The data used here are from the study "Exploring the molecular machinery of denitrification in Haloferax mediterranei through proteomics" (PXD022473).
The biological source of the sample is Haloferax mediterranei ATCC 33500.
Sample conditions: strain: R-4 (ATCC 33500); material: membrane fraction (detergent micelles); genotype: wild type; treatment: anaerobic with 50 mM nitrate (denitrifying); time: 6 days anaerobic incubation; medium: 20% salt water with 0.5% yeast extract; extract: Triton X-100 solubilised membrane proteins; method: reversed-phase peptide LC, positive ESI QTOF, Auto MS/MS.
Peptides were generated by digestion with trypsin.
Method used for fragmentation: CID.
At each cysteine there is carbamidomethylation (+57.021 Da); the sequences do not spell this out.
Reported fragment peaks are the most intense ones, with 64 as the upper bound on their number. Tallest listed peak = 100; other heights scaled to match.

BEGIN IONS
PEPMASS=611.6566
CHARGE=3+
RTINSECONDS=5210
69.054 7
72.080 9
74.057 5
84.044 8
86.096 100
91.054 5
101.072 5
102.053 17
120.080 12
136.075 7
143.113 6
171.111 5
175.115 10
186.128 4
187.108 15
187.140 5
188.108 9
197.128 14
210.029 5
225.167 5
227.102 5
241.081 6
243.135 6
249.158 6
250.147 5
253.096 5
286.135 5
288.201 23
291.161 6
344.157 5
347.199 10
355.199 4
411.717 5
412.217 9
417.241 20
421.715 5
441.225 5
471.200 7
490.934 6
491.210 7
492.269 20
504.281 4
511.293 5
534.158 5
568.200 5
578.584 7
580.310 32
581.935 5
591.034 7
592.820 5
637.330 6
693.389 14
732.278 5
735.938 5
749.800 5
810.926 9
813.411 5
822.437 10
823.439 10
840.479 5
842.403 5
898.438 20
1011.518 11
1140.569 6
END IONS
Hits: {"TIDHVAFGGIELYELR": "strong, 90%"}
Calculated monoisotopic mass: 1831.9468 Da | Precursor error: +0.6 ppm | Matched intensity: 58% | Bonds covered: 7 of 15 | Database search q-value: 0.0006 | Protein match: VOC family protein (HFX_2781, I3R897) | Taxon: Haloferax mediterranei
Fragment ions: 288.201 is y2 +LR | 417.241 is y3 +E | 580.310 is y4 +Y | 693.389 is y5 +L | 347.199 is y5++ | 822.437 is y6 +E | 411.717 is y6++ | 637.330 is b6 | 898.438 is b9 +FGG | 1011.518 is b10 +I | 1140.569 is b11 +E | 197.128 is b2-H2O | 412.217 is b8-H2O++ | 171.111 is int. VA | 243.135 is int. IE | 72.080 is imm(V) | 84.044 is imm(E-H2O) | 86.096 is imm(L/I) | 102.053 is imm(E) | 120.080 is imm(F) | 136.075 is imm(Y) | 823.439 is y6 13C